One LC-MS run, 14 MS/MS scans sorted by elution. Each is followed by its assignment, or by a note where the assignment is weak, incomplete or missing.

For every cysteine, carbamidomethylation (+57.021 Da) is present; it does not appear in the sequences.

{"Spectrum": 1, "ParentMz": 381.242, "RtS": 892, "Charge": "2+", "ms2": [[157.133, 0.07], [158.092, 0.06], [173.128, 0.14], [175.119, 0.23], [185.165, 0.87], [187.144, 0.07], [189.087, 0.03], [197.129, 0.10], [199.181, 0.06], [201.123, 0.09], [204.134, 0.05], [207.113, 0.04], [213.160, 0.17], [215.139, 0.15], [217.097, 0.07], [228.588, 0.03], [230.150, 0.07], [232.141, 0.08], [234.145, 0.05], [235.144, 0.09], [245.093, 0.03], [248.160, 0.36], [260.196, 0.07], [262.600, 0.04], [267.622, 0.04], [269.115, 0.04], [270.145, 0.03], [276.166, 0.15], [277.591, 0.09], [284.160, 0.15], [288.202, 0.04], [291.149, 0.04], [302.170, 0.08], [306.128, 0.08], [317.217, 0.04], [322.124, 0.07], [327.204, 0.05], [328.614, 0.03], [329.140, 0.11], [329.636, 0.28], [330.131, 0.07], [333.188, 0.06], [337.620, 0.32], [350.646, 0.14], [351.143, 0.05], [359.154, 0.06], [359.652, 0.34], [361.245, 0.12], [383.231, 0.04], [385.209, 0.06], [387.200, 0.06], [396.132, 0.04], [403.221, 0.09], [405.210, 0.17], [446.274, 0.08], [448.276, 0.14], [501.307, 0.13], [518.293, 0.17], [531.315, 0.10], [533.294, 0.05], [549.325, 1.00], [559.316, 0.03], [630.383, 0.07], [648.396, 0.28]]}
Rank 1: LVTSLTK [very likely]
Peak assignments: 173.128 internal VT-CO | 185.165 a2 | 187.144 internal LT-CO | 189.087 internal TS | 197.129 internal LT-H2O | 201.123 internal VT | 213.160 b2 | 215.139 internal LT | 230.150 y2-H2O | 248.160 y2 | 284.160 internal TSL-H2O | 302.170 internal TSL | 361.245 y3 | 383.231 b4-H2O | 403.221 internal TSLT | 448.276 y4 | 531.315 y5-H2O | 549.325 y5 | 630.383 y6-H2O | 648.396 y6

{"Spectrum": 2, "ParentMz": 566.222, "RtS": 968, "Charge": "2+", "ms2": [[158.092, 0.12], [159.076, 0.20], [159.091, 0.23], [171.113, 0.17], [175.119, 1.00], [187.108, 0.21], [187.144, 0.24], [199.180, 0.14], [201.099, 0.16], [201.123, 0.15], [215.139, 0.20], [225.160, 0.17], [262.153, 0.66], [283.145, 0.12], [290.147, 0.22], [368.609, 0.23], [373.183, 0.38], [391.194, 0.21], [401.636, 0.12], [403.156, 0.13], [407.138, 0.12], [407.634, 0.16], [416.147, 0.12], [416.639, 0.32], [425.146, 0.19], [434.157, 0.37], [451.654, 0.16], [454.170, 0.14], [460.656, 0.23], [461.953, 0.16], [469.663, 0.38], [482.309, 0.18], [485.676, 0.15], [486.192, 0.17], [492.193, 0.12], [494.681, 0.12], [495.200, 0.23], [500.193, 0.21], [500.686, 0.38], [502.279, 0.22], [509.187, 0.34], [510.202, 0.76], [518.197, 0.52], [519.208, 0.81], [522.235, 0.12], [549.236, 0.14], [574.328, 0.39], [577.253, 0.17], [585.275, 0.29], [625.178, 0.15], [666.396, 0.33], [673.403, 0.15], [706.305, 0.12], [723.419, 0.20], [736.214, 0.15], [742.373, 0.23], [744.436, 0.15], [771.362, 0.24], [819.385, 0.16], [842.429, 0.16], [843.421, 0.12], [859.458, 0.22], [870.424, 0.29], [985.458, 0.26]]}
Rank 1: no reliable match

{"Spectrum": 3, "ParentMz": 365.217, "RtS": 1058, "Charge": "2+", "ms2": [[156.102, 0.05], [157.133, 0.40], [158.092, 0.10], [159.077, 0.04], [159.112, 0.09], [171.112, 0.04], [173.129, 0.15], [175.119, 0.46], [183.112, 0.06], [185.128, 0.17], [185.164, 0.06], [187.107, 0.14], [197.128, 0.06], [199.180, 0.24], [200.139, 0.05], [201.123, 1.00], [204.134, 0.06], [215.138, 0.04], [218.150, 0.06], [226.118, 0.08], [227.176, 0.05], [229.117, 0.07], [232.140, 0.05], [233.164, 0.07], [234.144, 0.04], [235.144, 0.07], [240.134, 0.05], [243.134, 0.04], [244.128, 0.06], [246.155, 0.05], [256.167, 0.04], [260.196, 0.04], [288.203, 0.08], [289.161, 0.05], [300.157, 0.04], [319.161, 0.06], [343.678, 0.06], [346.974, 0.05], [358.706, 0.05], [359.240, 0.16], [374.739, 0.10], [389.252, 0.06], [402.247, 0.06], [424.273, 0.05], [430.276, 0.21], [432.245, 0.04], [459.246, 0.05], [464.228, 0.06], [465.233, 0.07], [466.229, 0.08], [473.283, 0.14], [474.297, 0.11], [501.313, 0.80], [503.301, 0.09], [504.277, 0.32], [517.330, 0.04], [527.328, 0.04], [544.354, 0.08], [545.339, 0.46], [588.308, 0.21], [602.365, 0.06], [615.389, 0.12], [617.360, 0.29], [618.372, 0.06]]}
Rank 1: DIAAIAR [likely]
Peak assignments: 158.092 y1-NH3 | 175.119 y1 | 201.123 a2 | 229.117 b2 | 246.155 y2 | 256.167 internal IAA | 300.157 b3 | 359.240 y3 | 430.276 y4 | 501.313 y5

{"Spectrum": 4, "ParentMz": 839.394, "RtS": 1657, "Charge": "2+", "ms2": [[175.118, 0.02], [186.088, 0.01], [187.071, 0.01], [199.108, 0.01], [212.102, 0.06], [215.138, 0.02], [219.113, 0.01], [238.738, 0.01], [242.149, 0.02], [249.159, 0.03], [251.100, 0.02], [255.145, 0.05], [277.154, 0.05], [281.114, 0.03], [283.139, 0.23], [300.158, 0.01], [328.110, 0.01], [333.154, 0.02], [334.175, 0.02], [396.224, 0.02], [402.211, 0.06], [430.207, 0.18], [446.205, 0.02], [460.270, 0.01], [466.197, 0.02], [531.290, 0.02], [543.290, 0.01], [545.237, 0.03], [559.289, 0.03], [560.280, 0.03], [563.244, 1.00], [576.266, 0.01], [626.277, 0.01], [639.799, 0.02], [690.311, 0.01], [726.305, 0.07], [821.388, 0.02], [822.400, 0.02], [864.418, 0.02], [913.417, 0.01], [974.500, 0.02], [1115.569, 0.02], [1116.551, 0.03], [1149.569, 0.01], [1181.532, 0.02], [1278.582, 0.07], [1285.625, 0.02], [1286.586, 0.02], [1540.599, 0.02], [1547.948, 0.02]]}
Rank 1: no reliable match

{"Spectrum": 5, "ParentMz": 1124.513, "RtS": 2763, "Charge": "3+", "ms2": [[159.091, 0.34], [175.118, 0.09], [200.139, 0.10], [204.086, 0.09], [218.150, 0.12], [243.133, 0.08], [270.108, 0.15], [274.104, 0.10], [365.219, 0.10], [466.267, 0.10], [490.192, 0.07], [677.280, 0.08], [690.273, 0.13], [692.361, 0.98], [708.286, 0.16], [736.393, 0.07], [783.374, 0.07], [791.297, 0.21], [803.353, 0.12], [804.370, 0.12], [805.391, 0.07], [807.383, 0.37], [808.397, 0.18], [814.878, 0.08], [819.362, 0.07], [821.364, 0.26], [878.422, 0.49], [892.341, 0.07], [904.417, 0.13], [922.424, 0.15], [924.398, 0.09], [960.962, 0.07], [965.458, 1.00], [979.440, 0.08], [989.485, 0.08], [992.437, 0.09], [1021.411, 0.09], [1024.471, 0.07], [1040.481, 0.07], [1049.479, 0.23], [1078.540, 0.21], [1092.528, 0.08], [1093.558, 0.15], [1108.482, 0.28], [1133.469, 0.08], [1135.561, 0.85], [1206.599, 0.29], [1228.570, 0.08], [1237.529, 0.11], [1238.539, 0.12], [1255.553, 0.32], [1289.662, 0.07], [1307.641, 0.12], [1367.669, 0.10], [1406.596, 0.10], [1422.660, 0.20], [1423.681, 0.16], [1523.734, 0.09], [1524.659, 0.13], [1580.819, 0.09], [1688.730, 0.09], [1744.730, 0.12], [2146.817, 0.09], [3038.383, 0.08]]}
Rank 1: none found

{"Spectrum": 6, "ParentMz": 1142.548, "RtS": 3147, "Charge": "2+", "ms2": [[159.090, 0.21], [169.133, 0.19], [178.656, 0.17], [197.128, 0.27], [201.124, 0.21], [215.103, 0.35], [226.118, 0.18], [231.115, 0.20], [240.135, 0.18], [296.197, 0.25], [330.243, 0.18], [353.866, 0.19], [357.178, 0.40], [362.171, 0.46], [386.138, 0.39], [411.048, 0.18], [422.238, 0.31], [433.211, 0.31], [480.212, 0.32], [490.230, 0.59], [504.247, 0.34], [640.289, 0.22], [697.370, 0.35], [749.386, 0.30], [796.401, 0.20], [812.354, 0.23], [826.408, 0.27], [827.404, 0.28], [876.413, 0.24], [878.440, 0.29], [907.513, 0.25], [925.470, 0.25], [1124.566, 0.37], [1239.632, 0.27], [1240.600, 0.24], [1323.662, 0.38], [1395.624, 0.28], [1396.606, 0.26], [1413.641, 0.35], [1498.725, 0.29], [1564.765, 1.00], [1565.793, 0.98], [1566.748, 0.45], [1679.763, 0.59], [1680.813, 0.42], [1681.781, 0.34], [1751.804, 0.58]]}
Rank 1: no reliable match

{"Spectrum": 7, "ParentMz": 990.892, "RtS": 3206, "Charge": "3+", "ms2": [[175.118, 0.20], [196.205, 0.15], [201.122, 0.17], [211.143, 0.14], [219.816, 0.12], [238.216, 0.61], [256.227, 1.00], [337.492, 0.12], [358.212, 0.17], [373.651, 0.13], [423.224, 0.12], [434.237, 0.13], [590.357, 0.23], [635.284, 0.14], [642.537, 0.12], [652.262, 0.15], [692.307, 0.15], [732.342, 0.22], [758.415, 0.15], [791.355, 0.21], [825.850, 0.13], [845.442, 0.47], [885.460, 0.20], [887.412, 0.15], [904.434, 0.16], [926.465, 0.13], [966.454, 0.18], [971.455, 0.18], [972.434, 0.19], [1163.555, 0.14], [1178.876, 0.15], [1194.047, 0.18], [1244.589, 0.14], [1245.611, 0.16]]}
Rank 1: no confident match

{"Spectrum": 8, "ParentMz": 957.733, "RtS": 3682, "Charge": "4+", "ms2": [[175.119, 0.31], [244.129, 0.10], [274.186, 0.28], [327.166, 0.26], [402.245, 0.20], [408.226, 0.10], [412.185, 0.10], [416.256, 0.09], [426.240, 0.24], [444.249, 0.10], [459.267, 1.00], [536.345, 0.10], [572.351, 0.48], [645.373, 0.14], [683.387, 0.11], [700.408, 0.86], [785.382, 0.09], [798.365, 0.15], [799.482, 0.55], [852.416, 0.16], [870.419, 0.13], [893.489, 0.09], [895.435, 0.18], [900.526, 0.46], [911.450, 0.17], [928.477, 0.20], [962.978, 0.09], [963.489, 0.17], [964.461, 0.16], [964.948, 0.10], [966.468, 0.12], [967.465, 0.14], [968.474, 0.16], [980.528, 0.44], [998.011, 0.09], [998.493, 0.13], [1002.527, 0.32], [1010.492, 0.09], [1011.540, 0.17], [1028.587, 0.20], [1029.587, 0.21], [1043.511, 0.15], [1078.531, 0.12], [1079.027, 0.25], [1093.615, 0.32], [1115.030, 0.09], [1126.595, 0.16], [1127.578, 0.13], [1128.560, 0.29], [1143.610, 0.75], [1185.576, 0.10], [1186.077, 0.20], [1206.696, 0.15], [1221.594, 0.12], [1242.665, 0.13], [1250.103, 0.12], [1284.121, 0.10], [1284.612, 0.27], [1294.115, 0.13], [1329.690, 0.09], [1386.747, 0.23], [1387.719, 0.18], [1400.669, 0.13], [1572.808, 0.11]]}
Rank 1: unassigned

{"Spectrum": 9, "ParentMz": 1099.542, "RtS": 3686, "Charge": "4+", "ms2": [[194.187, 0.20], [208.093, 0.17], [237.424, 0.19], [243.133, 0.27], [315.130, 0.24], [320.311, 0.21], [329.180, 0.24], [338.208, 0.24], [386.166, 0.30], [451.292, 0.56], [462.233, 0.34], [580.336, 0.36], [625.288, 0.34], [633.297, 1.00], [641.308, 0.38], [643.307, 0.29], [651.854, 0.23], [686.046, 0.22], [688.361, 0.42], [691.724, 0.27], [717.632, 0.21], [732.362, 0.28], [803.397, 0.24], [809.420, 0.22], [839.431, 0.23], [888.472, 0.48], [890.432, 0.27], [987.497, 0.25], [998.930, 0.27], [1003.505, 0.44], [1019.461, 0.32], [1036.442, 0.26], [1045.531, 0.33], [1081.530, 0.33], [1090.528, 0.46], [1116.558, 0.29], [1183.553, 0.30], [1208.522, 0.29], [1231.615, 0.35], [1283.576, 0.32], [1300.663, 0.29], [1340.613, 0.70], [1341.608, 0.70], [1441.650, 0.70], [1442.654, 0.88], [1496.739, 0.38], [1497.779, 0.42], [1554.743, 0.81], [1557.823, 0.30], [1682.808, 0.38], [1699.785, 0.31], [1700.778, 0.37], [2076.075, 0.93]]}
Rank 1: no peptide assigned

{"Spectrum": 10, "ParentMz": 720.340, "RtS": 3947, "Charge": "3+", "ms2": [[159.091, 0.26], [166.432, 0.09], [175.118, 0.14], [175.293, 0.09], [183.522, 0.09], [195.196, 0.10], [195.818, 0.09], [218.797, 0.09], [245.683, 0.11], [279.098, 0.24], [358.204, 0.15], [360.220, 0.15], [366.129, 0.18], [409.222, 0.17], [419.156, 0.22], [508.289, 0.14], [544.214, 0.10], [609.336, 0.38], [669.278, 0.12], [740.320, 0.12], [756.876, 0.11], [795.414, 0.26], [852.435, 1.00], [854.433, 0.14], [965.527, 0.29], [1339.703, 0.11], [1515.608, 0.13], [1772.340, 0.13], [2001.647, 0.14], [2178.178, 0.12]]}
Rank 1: no reliable match

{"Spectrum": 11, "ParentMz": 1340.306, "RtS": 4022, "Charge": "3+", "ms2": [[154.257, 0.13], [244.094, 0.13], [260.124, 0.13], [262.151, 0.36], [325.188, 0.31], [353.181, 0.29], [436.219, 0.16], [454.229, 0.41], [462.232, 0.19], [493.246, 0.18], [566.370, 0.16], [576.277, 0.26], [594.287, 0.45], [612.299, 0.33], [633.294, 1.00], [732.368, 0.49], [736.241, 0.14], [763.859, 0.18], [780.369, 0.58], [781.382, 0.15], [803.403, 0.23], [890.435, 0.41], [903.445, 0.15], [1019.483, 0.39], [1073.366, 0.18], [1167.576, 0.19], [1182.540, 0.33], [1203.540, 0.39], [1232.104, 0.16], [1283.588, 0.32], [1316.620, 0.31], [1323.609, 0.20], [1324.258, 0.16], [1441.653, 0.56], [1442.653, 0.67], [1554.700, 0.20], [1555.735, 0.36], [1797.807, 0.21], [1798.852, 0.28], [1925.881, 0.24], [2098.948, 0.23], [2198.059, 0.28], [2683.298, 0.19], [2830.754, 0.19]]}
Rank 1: none found

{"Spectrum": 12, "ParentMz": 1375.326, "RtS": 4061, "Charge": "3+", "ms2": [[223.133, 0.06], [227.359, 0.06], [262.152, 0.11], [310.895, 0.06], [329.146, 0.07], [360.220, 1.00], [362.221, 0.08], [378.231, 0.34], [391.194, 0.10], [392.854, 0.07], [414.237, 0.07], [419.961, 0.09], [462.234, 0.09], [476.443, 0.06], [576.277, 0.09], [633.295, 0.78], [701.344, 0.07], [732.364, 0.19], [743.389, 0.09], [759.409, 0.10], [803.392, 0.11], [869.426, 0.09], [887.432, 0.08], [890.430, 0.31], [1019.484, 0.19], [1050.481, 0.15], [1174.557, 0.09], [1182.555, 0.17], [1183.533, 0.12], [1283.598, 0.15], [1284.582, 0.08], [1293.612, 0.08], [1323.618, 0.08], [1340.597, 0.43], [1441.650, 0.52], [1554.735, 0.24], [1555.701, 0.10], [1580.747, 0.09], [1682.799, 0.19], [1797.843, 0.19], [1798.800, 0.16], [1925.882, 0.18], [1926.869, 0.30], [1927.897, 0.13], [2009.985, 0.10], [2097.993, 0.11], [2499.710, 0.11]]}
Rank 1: no peptide assigned

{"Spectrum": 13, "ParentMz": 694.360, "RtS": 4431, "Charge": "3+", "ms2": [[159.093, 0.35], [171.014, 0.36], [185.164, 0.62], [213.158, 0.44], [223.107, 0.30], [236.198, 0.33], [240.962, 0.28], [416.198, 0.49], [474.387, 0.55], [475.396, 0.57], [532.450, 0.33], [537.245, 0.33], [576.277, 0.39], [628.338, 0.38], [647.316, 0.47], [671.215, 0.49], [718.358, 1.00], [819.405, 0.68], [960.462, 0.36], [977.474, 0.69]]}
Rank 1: no reliable match

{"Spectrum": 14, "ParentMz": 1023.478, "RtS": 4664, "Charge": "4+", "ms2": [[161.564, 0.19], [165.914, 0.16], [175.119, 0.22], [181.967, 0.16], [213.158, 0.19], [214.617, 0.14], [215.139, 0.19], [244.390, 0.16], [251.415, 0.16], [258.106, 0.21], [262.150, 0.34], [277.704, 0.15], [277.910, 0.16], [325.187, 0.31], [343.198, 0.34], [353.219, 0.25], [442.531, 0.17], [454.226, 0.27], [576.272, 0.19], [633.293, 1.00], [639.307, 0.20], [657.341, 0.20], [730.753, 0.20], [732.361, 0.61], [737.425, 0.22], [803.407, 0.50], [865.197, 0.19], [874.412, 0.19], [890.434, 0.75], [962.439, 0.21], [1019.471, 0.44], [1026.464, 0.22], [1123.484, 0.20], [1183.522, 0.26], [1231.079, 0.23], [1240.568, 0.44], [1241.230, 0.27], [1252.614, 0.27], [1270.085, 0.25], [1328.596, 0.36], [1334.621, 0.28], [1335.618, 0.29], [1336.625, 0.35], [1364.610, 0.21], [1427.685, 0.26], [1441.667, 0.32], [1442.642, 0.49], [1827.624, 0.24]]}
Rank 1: not identified

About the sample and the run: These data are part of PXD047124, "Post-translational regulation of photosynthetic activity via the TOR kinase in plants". The sample under study is from Nicotiana benthamiana. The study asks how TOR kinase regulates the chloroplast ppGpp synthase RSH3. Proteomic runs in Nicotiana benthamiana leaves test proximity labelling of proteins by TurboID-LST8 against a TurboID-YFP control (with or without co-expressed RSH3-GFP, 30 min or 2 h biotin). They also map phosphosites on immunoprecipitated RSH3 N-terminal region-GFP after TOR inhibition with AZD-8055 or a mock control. Proteolysis: trypsin. Note that the data were acquired on Q Exactive with HCD fragmentation.